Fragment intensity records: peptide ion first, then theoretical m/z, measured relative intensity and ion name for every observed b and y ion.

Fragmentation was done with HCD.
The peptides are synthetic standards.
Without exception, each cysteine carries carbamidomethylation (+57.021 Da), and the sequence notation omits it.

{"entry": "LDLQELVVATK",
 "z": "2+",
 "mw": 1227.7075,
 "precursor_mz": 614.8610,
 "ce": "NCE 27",
 "mz_values": [147.1128, 229.1183, 248.1605, 319.1976, 342.2024, 418.2660, 444.2635, 470.2609, 500.8055, 517.3344, 558.3190, 599.3035, 630.4185, 712.3876, 759.4611, 811.4560, 887.5197, 910.5244, 981.5615, 1000.6037, 1115.6306],
 "intensity_values": [70, 480, 140, 320, 200, 310, 90, 120, 380, 260, 10, 130, 400, 50, 1000, 60, 590, 30, 20, 350, 260],
 "ion": ["y1", "b2", "y2", "y3", "b3", "y4", "y8++", "b4", "y9++", "y5", "y10++", "b5", "y6", "b6", "y7", "b7", "y8", "b8", "b9", "y9", "y10"]}

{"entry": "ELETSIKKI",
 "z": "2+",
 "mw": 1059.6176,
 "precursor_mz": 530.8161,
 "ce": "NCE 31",
 "mz_values": [132.1019, 243.1339, 260.1969, 294.7076, 345.2314, 372.1765, 388.2918, 409.7527, 465.2687, 466.2948, 473.2242, 501.3759, 560.2562, 588.4079, 689.4556, 818.4982, 929.5302, 931.5823],
 "intensity_values": [230, 600, 660, 30, 180, 130, 600, 240, 420, 270, 30, 190, 30, 520, 850, 1000, 250, 60],
 "ion": ["y1", "b2", "y2", "y5++", "y6++", "b3", "y3", "y7++", "b8++", "y8++", "b4", "y4", "b5", "y5", "y6", "y7", "b8", "y8"]}

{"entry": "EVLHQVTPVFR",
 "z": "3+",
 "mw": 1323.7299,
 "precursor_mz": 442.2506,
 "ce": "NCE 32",
 "mz_values": [175.1190, 229.1183, 259.6579, 322.1874, 404.2216, 421.2558, 479.2613, 492.2747, 502.2822, 518.3085, 607.3198, 619.3562, 706.3882, 718.4246, 846.4832],
 "intensity_values": [150, 20, 140, 160, 20, 160, 40, 40, 20, 1000, 50, 90, 30, 40, 60],
 "ion": ["y1", "b2", "y4++", "y2", "b7++", "y3", "b4", "y8++", "b9++", "y4", "b5", "y5", "b6", "y6", "y7"]}

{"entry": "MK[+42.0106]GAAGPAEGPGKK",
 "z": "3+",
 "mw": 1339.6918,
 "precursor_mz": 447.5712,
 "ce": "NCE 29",
 "mz_values": [147.1128, 302.1533, 328.1653, 359.1747, 392.2216, 420.7323, 429.2820, 430.2119, 456.2509, 486.3035, 520.2802, 558.2704, 605.3329, 615.3461, 686.3832, 783.4359, 840.4574, 911.4945],
 "intensity_values": [830, 340, 160, 110, 820, 470, 210, 170, 360, 690, 760, 1000, 530, 690, 530, 440, 170, 120],
 "ion": ["y1", "b2", "b7++", "b3", "y8++", "y9++", "y4", "b4", "y10++", "y5", "y12++", "b6", "y13++", "y6", "y7", "y8", "y9", "y10"]}

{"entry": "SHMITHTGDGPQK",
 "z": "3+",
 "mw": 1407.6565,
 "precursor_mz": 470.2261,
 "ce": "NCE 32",
 "mz_values": [147.1128, 225.0982, 354.1683, 356.1387, 372.2242, 404.6922, 420.2039, 429.2456, 469.2228, 470.7278, 490.7164, 519.2271, 527.2698, 544.2725, 567.7535, 570.2704, 592.7900, 601.2940, 702.3417, 707.3293, 839.4006, 940.4483, 1037.4469],
 "intensity_values": [280, 1000, 80, 260, 50, 60, 100, 310, 90, 150, 130, 350, 50, 50, 70, 100, 210, 210, 340, 30, 70, 120, 40],
 "ion": ["y1", "b2", "b6++", "b3", "y3", "b7++", "y8++", "y4", "b4", "y9++", "b9++", "b10++", "y10++", "y5", "b11++", "b5", "y11++", "y6", "y7", "b6", "y8", "y9", "b10"]}

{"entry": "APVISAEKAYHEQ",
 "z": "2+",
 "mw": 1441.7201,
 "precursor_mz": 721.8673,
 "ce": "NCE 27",
 "mz_values": [147.0764, 169.0972, 268.1656, 276.1190, 381.2496, 413.1779, 468.2816, 488.2302, 531.7462, 539.3188, 576.2413, 584.3115, 588.2882, 637.8224, 647.2784, 648.8328, 668.3614, 686.3488, 775.3734, 796.4564, 867.4935, 904.4159, 975.4531, 1030.5568, 1062.4851, 1167.6157, 1175.5691, 1274.6376, 1296.6583],
 "intensity_values": [50, 520, 980, 120, 380, 350, 140, 20, 110, 50, 160, 160, 400, 140, 210, 510, 100, 620, 230, 60, 100, 210, 320, 140, 1000, 160, 470, 220, 40],
 "ion": ["y1", "b2", "b3", "y2", "b4", "y3", "b5", "y8++", "y9++", "b6", "y4", "b11++", "y10++", "y11++", "y5", "b12++", "b7", "y12++", "y6", "b8", "b9", "y7", "y8", "b10", "y9", "b11", "y10", "y11", "b12"]}